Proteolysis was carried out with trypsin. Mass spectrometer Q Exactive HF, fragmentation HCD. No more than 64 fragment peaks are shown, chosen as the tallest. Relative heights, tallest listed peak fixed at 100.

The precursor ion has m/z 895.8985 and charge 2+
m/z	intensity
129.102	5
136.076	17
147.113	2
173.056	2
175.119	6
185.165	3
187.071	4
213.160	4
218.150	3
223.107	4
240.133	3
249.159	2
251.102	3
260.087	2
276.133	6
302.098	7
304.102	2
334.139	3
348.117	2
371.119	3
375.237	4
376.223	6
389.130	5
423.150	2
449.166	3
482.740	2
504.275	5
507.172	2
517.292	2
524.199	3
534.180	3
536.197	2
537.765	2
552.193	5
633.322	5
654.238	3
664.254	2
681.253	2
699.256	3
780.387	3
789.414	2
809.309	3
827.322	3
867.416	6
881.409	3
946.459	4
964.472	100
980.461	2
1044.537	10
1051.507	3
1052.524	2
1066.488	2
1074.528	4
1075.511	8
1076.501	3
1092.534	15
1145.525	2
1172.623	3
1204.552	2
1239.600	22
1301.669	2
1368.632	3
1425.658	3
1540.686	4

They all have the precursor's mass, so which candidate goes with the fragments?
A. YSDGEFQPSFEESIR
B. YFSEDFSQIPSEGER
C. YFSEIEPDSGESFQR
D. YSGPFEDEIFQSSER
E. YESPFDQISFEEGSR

Answer: A
Looking at matched b and y ions, we get 18 for A, 1 for B, 1 for C, 3 for D and 1 for E.

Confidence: near certain
Assigned peaks: 136.08 immonium Y; 173.06 internal DG; 175.12 y1; 187.07 internal GE; 223.11 a2; 251.10 b2; 260.09 internal SDG; 276.13 internal FQ; 302.10 internal DGE; 334.14 internal GEF; 348.12 b3-H2O; 375.24 y3; 389.13 internal SDGE; 423.15 b4; 449.17 internal DGEF; 482.74 y8++; 504.28 y4; 524.20 a5; 534.18 b5-H2O; 537.77 y9-H2O++; 552.19 b5; 633.32 y5; 681.25 b6-H2O; 699.26 b6; 780.39 y6; 809.31 b7-H2O; 827.32 b7; 867.42 y7; 946.46 y8-H2O; 964.47 y8; 1074.53 y9-H2O; 1075.51 y9-NH3; 1092.53 y9; 1239.60 y10; 1368.63 y11; 1425.66 y12; 1540.69 y13